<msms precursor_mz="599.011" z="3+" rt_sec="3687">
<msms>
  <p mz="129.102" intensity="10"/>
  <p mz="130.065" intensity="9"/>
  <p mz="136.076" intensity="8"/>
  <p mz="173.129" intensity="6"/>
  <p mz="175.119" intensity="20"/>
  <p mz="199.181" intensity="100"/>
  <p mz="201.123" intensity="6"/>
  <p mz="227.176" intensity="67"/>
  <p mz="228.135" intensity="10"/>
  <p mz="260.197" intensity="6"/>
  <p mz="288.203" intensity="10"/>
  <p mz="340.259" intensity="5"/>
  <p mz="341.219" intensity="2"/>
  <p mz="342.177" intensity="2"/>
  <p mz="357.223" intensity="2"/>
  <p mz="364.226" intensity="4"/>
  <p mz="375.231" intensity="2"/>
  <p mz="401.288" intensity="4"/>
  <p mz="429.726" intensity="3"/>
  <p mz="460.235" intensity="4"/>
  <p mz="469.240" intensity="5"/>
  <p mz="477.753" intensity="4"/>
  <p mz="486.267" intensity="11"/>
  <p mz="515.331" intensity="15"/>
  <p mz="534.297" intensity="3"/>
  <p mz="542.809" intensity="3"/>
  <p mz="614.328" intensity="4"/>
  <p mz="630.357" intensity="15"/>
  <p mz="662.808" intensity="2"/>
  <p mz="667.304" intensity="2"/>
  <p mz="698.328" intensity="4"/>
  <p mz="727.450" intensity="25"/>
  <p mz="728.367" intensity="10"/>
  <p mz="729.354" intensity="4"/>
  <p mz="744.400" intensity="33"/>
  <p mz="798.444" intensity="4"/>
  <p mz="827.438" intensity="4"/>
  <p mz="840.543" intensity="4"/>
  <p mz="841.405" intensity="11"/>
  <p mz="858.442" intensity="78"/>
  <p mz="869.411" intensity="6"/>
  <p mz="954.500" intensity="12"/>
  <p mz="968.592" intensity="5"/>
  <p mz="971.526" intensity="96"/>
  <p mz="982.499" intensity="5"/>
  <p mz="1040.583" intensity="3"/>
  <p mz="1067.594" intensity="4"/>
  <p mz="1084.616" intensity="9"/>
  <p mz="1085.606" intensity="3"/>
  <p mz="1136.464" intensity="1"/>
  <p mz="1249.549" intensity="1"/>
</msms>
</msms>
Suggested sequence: RSLEQNVQLPAALLSR
Reliability: 90%
Chemical formula: C77H135N25O24
Monoisotopic mass: 1794.0112 Da
Intensity explained: 14%
Source protein: DNA replication licensing factor MCM7 (Mcm7, Q61881)
Position in protein: 499-514
Organism: Mus musculus
Observed mass: 1794.011 Da
Fragment ions: 727.450 y7 | 175.119 y1 | 486.267 b4 | 728.367 b6 | 469.240 b4-NH3 | 968.592 y9 | 827.438 b7 | 364.226 y7++ | 840.543 y8 | 614.328 b5 | 357.223 b3 | 375.231 y3

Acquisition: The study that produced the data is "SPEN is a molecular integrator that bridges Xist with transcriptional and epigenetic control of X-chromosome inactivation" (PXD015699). Biological source: Mus musculus. Sample conditions: material: nuclear extract; extract: GFP-trap immunoprecipitate. Digest: trypsin. Fragmentation was carried out by HCD, with Q Exactive HF-X as the instrument.